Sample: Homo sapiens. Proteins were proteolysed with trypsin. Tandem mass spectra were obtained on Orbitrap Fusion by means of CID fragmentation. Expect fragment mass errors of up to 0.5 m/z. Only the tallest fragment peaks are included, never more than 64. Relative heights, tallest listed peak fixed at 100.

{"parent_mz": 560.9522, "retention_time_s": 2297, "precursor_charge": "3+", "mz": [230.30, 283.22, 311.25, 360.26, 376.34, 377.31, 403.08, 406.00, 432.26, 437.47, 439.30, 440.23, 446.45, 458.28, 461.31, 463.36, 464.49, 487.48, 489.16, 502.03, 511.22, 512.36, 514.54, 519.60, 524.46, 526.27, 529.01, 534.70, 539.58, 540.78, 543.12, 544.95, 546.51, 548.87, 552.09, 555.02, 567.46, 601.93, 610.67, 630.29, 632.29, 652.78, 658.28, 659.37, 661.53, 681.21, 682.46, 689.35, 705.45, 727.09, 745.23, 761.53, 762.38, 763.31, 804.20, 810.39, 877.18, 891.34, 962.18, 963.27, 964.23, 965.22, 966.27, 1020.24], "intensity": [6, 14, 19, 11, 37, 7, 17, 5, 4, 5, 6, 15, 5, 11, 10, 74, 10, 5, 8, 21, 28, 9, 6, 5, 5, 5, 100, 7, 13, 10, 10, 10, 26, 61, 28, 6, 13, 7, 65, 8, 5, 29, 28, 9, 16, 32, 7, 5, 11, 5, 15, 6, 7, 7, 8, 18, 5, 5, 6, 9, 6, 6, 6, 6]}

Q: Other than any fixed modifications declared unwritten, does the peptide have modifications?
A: Yes, it has a TMT 6/10/11-plex tag on the N-terminus and carbamidomethylation on C1.

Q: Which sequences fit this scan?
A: [TMT6plex]-C[Carbamidomethyl]DTVVSEISTGQR
Probability: 0.99
Other possibilities: none found

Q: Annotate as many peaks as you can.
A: y3 at 360.26; y4 at 461.31; y8 2+ at 439.30; y9 2+ at 489.16; b4 at 705.45; b6 at 891.34; b6 2+ at 446.45; b7 2+ at 511.22; b8 2+ at 567.46; b9 2+ at 610.67; b6-H2O 2+ at 437.47; b7-H2O 2+ at 502.03; b9-H2O 2+ at 601.93; b11-H2O 2+ at 681.21; b12-H2O 2+ at 745.23; y6 or b10 2+ at 661.53

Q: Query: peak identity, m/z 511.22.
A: mz=511.22; ion=b7 2+; description=the first 7 residues (CDTVVSE), charge 2+

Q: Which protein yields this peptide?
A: Probable arginine--tRNA ligase, mitochondrial (RARS2, Q5T160), residues 74 to 86.

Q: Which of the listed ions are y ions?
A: y3, y4, y8 and y9.